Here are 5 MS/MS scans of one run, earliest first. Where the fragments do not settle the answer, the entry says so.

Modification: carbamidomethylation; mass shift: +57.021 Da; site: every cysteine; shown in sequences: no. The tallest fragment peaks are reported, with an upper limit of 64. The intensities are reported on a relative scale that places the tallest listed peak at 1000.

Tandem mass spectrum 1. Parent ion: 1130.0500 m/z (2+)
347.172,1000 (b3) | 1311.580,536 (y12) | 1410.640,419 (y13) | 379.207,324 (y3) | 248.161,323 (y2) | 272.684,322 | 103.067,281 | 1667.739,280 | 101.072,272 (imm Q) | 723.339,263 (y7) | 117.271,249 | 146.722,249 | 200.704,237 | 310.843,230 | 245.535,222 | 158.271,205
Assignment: FAQMLEKVCVETVESGAMTK picked at isotope +1
Certainty: highly likely, 90%
Protein's organism: Homo sapiens

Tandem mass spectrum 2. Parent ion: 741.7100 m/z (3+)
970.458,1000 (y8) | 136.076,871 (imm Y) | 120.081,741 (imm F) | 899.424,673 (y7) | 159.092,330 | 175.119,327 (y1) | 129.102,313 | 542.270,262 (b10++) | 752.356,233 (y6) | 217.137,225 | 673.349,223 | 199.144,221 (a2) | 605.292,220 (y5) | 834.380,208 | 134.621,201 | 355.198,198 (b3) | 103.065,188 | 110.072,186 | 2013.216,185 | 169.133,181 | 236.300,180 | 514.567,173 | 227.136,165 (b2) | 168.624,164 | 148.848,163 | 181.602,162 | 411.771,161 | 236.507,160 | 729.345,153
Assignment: (+26.02)-TVQPKPDYGAAVAFFEETAR
Certainty: about even, 40%
Lower-ranked matches: something else (about even, 60%)

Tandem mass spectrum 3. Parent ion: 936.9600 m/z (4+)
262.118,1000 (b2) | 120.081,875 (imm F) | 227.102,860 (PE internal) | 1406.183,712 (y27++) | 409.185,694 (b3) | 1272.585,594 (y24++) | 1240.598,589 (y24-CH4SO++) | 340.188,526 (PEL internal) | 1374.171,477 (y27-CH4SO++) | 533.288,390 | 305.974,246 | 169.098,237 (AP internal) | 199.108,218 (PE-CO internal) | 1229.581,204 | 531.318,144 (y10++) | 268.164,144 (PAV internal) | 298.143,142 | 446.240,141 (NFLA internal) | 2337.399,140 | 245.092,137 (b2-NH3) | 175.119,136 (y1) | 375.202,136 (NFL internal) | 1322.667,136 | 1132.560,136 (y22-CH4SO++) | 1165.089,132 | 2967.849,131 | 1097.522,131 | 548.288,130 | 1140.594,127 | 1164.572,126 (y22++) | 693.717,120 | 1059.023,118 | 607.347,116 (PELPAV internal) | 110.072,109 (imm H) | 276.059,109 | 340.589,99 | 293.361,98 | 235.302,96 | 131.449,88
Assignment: FNFLAPELPAVSEFSTSETM(+15.99)GHSADRLAAAFAVSR picked at isotope +2
Certainty: about even, 60%
Lower-ranked matches: something else (about even, 40%)

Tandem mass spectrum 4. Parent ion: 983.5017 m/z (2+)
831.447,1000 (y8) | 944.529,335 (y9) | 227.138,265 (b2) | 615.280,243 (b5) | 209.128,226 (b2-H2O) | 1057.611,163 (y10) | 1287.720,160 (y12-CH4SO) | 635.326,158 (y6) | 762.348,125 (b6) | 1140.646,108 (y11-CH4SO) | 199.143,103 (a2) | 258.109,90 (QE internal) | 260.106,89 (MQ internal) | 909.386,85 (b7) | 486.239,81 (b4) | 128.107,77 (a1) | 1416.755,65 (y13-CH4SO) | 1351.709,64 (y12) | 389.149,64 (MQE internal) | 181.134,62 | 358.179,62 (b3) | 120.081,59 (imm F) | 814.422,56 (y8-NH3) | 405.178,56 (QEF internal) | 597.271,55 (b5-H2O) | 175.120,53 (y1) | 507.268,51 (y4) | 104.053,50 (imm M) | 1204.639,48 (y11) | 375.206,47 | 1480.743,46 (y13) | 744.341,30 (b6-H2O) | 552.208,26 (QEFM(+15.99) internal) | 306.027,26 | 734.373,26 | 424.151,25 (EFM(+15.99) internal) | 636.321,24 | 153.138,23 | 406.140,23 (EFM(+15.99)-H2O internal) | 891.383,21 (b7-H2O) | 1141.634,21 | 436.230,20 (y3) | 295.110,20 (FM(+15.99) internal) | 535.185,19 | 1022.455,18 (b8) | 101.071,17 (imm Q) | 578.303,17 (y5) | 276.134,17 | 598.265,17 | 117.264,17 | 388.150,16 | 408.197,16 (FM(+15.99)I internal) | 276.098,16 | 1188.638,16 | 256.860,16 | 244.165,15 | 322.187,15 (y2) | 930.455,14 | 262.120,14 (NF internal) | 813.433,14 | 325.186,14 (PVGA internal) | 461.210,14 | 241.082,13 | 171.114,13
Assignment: (+42.01)-LAMQEFM(+15.99)ILPVGAANFR
Certainty: highly likely, 85%
Lower-ranked matches: something else (less likely, 15%)
Protein's organism: Homo sapiens

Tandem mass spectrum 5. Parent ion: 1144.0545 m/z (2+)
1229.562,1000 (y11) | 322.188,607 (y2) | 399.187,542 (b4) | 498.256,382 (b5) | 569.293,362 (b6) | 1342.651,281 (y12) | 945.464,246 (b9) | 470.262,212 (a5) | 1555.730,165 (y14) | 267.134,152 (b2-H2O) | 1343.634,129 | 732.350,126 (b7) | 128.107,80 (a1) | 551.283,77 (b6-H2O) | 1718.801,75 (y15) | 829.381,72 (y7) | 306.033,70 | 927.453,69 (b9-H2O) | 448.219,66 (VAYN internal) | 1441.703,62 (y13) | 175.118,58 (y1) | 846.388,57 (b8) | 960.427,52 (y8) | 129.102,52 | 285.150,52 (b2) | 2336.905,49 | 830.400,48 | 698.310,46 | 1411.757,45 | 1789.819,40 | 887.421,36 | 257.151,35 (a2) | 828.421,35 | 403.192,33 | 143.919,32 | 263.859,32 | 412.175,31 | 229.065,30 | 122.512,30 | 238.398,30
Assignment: (+42.01)-LEGGVAYNVIPATMSASFDFR
Certainty: highly likely, 90%
Protein's organism: Homo sapiens

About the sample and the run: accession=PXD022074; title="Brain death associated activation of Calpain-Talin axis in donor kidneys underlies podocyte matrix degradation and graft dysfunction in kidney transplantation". Species: Homo sapiens. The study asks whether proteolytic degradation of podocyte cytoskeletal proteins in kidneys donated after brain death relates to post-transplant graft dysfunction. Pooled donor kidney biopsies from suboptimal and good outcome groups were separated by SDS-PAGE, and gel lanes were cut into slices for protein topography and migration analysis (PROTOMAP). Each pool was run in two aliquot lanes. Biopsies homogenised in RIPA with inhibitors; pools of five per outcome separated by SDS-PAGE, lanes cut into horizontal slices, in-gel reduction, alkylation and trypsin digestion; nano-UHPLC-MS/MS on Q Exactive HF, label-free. The sample: run type: fraction series; material: kidney cortex biopsy, pooled; fraction: gel slice 14. Proteins were proteolysed with trypsin. Instrument: Q Exactive HF.